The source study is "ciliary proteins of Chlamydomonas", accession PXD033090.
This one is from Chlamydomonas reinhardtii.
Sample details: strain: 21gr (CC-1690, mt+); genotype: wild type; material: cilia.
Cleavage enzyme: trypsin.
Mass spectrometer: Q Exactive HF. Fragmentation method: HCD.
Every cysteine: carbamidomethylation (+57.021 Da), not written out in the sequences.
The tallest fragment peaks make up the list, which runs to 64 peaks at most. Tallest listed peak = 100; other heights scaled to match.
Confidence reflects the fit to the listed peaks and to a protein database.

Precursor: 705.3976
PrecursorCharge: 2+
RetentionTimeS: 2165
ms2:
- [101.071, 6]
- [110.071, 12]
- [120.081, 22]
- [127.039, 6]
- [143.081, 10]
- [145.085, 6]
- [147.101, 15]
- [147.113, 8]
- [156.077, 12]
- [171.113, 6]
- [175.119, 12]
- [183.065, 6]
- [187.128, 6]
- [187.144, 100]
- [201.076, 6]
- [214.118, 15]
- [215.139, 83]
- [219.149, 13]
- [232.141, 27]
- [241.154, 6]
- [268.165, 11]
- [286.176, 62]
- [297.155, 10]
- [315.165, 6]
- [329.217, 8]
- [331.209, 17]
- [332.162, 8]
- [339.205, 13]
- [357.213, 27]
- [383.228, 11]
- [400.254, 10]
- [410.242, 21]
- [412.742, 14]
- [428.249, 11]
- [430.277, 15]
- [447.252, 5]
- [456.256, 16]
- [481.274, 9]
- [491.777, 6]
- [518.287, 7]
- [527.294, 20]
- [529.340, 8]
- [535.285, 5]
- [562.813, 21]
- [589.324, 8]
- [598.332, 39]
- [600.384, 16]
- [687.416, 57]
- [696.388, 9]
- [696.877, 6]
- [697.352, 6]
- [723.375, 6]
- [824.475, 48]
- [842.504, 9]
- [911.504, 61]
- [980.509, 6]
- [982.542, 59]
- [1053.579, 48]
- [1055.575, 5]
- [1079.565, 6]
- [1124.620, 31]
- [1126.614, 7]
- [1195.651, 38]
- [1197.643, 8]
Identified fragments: 175.119 (y1); 687.416 (y6); 824.475 (y7); 412.742 (y7++); 911.504 (y8); 456.256 (y8++); 982.542 (y9); 491.777 (y9++); 315.165 (b4); 428.249 (b5); 723.375 (b8); 447.252 (y8-H2O++); 297.155 (b4-H2O); 410.242 (b5-H2O); 481.274 (b6-H2O); 400.254 (a5); 696.388 (parent-H2O++); 696.877 (parent-NH3++); 214.118 (internal AAA); 101.071 (imm Q); 110.071 (imm H)
Likeliest peptide: TAAALASHLLASQR
ID confidence: 0.90
Chemical formula: C60H104N20O19 | Theoretical neutral mass: 1408.7787 Da | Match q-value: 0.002 | From protein: Uncharacterized protein (CHLRE_15g639200v5, A0A2K3CWQ3) | Taxon: Chlamydomonas reinhardtii | Precursor neutral mass: 1408.781 Da | Stretches of unproven order: T1-A4, L9-Q13